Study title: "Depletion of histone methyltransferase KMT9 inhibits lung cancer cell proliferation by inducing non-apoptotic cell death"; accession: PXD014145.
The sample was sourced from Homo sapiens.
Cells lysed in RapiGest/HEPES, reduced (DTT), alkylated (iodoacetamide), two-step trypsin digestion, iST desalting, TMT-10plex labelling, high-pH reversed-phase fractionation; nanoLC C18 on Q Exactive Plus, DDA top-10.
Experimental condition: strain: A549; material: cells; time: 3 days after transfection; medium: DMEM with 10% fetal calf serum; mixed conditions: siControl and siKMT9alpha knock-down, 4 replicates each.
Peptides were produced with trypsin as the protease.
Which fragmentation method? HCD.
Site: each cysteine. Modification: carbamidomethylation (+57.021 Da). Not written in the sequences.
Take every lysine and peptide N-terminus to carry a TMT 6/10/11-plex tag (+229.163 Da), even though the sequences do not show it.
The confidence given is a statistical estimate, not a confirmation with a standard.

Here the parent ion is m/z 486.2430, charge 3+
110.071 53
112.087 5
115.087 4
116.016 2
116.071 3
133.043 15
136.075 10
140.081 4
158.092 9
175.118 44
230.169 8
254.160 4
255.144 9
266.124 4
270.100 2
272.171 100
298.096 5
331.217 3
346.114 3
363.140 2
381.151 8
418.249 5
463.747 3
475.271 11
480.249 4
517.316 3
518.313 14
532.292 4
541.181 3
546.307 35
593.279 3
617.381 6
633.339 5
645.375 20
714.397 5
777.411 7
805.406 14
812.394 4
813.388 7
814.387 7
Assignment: TSGAVCHQDPR
Estimated confidence: 99%
Monoisotopic mass: 1455.7092 Da
Precursor mass error: -1.4 ppm
Bond coverage: 8 of 10
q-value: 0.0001
Source protein: Inactive rhomboid protein 2 (RHBDF2, Q6PJF5)
Position in protein: 544-554
Protein's organism: Homo sapiens
Precursor neutral mass: 1455.707 Da
Fragment matches: imm(H) (110.071), imm(R-NH3) (112.087), imm(C(cam)) (133.043), y1-NH3 (158.092), y1 (175.118), cleaved tag (230.169), y2-H2O (254.160), y2-NH3 (255.144), internal-HQ (266.124), internal-CH-CO (270.100), y2 (272.171), internal-CH (298.096), b1 (331.217), internal-HQD (381.151), b2 (418.249), b3 (475.271), a4 (518.313), internal-CHQD (541.181), b4 (546.307), b9(2+) (593.279), a5 (617.381), b5 (645.375), a6 (777.411), b6 (805.406)